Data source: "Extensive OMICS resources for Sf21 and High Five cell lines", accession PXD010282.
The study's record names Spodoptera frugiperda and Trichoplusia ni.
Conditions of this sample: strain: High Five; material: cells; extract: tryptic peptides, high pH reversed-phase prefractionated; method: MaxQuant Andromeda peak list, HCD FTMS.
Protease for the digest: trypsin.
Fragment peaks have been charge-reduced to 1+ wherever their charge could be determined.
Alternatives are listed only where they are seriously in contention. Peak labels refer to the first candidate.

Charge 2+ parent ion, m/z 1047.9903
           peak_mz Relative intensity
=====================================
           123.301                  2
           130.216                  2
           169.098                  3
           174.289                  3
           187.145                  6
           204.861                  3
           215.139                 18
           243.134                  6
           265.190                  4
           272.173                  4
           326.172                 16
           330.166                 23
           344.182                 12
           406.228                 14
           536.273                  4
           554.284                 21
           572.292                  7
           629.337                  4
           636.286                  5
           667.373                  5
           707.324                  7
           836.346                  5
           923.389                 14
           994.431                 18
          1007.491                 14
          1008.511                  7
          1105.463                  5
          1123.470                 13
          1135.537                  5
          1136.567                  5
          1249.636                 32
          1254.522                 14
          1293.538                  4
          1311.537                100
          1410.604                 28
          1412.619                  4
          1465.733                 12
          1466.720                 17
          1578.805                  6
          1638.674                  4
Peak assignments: 1311.537 = y13, 1410.604 = y14, 330.166 = int TLD, 554.284 = b5-H2O, 215.139 = a2, 994.431 = y10, 326.172 = b3-H2O, 923.389 = y9, 406.228 = y4, 1254.522 = y12, 1123.470 = y11, 344.182 = b3, 572.292 = b5, 707.324 = y7, 243.134 = b2, 667.373 = b6-H2O, 1105.463 = y11-H2O, 636.286 = y6, 1293.538 = y13-H2O
Matches: {"ELTLDLVGMEASEADDTGTK": "99%"}
Modified residues: none | Calculated mass: 2093.9674 Da | Intensity explained: 69% | Backbone bonds with an ion: 12 of 19 | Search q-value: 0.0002 | Protein: Zinc finger CCCH domain-containing protein 15 (LOC113498043, A0A7E5VZH7) | Taxon: Trichoplusia ni | Observed mass: 2093.966 Da | Order not shown by the fragments: E1-L2, L4-D5, S12-E13, T17-K20